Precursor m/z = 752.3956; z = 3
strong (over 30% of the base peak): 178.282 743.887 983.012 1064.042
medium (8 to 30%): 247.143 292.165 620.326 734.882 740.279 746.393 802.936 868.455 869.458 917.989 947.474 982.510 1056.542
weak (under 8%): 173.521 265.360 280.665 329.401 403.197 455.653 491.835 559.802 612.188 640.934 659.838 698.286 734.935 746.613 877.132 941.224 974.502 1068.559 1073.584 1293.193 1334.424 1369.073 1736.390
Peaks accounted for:
620.326,y5
802.936,y13++
868.455,y14++
917.989,y15++
982.510,y16++
1064.042,y17++
292.165,b2
947.474,b15++
403.197,b3-H2O
746.393,p-H2O+++
983.012,y16++ isotope
Putative peptide: KYEVMYIIRPNIDEESKK [0.90]
Chemical formula: C101H163N25O31S
Error: -0.8 ppm
Share of listed intensity explained: 37%
Bond coverage: 7 of 17
Protein match: Small ribosomal subunit protein bS6 (rpsF, P21468)
Position in protein: 3-20
Taxon: Bacillus subtilis

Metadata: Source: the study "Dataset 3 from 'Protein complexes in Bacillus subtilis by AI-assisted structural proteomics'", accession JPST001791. Derived from Bacillus subtilis subsp. subtilis str. 168. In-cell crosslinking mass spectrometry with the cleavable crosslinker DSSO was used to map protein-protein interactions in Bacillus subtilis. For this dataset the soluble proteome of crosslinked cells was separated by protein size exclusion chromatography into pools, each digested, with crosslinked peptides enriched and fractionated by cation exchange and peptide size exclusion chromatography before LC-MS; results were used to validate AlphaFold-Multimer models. Experimental condition: strain: 168; material: cells, soluble proteome; treatment: in-cell crosslinking with DSSO; extract: crosslinked peptides enriched by cation exchange and size exclusion chromatography. Proteins were digested with trypsin. Acquired on Orbitrap Fusion Lumos.